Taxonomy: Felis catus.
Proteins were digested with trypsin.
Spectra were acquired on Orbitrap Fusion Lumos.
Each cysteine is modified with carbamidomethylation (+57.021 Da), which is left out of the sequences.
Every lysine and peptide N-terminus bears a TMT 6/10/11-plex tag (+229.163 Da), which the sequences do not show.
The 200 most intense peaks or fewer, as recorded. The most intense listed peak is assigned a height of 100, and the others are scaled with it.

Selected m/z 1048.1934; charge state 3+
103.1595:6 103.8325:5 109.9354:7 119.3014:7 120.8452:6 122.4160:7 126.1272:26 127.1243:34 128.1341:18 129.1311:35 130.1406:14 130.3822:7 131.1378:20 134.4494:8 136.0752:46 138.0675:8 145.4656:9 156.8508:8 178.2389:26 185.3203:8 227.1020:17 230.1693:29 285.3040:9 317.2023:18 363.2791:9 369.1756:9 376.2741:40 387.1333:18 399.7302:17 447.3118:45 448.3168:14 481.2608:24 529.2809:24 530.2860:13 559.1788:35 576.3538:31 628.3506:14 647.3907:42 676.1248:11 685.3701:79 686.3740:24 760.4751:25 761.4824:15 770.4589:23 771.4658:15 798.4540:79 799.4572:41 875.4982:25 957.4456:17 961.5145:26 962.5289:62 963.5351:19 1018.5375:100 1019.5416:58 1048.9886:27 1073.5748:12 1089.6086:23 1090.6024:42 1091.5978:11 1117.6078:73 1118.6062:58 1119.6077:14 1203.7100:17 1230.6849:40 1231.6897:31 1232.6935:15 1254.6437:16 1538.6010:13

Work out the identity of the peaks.
- 126.1272: reporter ion
- 127.1243: reporter ion
- 128.1341: reporter ion
- 129.1311: reporter ion
- 130.1406: reporter ion
- 131.1378: reporter ion
- 136.0752: immonium Y
- 227.1020: PE internal
- 230.1693: intact tag
- 317.2023: b_1
- 369.1756: PDVG internal
- 376.2741: y_1
- 387.1333: PEC internal
- 447.3118: y_2
- 448.3168: y_2 isotope
- 529.2809: b_3
- 530.2860: b_3 isotope
- 559.1788: PECGD internal
- 576.3538: y_3
- 628.3506: b_4
- 647.3907: y_4
- 685.3701: b_5
- 686.3740: b_5 isotope
- 760.4751: y_5
- 761.4824: y_5 isotope
- 770.4589: a_6
- 771.4658: a_6 isotope
- 798.4540: b_6
- 799.4572: b_6 isotope
- 875.4982: y_6
- 961.5145: b_7
- 962.5289: y_7
- 963.5351: y_7 isotope
- 1018.5375: b_8
- 1019.5416: b_8 isotope
- 1073.5748: y_8-NH3
- 1089.6086: a_9
- 1117.6078: b_9
- 1118.6062: b_9 isotope
- 1119.6077: b_9 2nd isotope
- 1230.6849: b_10
- 1231.6897: b_10 isotope
- 1232.6935: b_10 2nd isotope

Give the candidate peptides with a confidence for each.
{"SPDVGLYGVIPECGDTYQSDLAEAK": "firm"}

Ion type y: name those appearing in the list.
y1, y2, y3, y4, y5, y6 and y7.

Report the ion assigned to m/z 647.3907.
Ion y_4 is the peak at m/z 647.3907: the last 4 residues (AEAK), charge 1+.

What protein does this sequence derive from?
IQ motif containing GTPase activating protein 1 (IQGAP1, A0ABI7Y4J9), residues 648 to 672.

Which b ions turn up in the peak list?
b1, b3, b4, b5, b6, b7, b8, b9 and b10.